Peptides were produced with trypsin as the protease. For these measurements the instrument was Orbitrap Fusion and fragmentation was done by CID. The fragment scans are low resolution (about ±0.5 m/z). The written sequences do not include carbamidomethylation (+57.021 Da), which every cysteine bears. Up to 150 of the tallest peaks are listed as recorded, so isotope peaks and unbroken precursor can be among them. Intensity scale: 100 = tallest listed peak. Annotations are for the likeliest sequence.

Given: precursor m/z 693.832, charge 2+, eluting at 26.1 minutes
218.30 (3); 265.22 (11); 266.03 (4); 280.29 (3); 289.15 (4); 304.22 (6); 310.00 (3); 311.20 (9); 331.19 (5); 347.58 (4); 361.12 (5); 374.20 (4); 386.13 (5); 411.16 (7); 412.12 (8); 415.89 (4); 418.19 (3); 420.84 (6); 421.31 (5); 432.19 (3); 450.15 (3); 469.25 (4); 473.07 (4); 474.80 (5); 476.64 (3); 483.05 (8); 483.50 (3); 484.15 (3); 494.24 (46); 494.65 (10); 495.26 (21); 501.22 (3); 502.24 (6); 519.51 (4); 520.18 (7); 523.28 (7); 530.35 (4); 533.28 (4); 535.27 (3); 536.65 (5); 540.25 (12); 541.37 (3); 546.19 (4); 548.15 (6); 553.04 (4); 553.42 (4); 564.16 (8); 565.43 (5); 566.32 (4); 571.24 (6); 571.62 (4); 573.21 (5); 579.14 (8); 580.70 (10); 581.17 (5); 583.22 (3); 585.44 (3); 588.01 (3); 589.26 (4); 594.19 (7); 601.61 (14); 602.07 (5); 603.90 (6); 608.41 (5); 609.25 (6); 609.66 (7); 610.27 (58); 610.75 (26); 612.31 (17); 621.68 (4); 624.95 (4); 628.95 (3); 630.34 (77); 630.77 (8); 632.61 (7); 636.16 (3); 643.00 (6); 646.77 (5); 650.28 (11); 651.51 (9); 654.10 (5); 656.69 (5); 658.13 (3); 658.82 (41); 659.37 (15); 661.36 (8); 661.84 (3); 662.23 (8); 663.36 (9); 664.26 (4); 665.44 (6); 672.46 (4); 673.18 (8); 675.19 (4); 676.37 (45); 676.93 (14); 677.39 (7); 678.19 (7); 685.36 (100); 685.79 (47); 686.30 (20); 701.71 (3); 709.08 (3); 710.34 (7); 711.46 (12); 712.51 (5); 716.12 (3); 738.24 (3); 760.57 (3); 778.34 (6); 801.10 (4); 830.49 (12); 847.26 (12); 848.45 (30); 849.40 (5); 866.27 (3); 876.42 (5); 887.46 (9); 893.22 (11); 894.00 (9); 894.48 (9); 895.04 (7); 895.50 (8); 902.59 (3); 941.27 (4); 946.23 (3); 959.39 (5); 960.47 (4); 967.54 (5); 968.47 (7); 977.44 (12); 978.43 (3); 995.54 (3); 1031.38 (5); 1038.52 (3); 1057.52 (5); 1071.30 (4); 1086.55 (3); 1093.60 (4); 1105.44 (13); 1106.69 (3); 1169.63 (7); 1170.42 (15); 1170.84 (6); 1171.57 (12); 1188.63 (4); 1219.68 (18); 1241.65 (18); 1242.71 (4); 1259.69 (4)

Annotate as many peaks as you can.
331.19 is y3, 494.24 is y4, 609.25 is y5, 710.34 is y6, 847.26 is y7, 610.27 is y10++, 411.16 is b4, 540.25 is b5, 778.34 is b7, 893.22 is b8, 265.22 is b3-H2O, 685.79 is precursor-NH3++, 541.37 is b5 13C

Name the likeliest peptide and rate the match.
1. APNQEHTDYLAK (confidence 99%)